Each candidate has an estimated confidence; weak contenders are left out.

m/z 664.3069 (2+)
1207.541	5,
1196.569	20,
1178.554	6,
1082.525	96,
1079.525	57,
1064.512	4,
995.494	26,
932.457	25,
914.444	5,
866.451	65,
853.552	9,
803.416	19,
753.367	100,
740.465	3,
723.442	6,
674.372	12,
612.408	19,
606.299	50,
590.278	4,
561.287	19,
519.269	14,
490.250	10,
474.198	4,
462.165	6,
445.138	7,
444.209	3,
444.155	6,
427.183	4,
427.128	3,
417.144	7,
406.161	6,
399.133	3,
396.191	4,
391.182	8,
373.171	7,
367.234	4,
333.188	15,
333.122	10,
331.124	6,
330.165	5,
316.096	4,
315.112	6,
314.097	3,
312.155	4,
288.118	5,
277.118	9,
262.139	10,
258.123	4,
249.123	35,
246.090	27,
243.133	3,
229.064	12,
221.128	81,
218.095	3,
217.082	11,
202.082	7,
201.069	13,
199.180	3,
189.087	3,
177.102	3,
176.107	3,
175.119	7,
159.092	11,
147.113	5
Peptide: MNSELFSWGTR
Reliability: firm, 99%
Monoisotopic mass: 1326.6027 Da; Intensity explained: 57%; Bond coverage: 9 of 10; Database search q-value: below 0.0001; Measured neutral mass: 1326.599 Da; Order taken from the database: G9-T10
Ion assignments: {"159.09": "imm. W", "175.12": "y1", "189.09": "int. SE-CO", "202.08": "int. NS", "217.08": "int. SE", "218.10": "a2", "229.06": "b2-NH3", "243.13": "int. EL", "246.09": "b2", "312.16": "int. SEL-H2O", "315.11": "b3-H2O", "316.10": "b3-NH3", "330.17": "int. SEL", "331.12": "int. NSE", "333.12": "b3", "333.19": "y3", "444.16": "b4-H2O", "444.21": "int. NSEL", "445.14": "b4-NH3", "462.17": "b4", "519.27": "y4", "590.28": "y10-NH3^2", "606.30": "y5", "753.37": "y6", "866.45": "y7", "995.49": "y8", "1064.51": "y9-H2O", "1082.53": "y9", "1178.55": "y10-H2O", "1196.57": "y10"}

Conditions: Derived from Mus musculus. enzyme=trypsin. Spectra from Q Exactive HF. The peak lists were processed by MaxQuant, which moves fragments of known charge to their 1+ m/z.